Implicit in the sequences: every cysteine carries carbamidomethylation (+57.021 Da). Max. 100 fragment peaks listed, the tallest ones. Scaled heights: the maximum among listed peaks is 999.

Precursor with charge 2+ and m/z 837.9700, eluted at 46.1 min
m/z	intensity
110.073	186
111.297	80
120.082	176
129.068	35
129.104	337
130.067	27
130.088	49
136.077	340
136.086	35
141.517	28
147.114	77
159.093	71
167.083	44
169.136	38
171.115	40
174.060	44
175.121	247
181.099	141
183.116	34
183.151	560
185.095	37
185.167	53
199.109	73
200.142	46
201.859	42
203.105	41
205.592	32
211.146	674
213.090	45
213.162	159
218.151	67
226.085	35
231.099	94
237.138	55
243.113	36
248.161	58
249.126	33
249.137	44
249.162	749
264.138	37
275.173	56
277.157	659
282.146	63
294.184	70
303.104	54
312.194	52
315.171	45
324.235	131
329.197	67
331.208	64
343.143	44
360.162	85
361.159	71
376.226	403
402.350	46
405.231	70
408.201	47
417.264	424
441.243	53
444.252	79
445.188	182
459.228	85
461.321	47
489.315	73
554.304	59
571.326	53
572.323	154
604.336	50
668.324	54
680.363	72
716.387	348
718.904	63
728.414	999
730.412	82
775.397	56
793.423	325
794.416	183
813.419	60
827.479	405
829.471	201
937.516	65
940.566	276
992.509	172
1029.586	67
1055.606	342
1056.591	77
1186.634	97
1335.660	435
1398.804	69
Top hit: YIVLMDIVPVDNKR - secure
PTMs: none
Formula: C76H127N19O21S
Calculated mass: 1673.9175 Da
Precursor error: +4.8 ppm
Species: Homo sapiens
Ion assignments: imm(Y) (136.077), y1 (175.121), a2 (249.162), b2 (277.157), int(LMD) (360.162), b3 (376.226), y3 (417.264), b4 (489.315), y6 (728.414), y7 (827.479), precursor-17^2+ (829.471), y8 (940.566), y9 (1055.606), y10 (1186.634), y12 (1398.804)

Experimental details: Sampled organism(s): Homo sapiens. The digesting enzyme was trypsin. Fragmentation: HCD.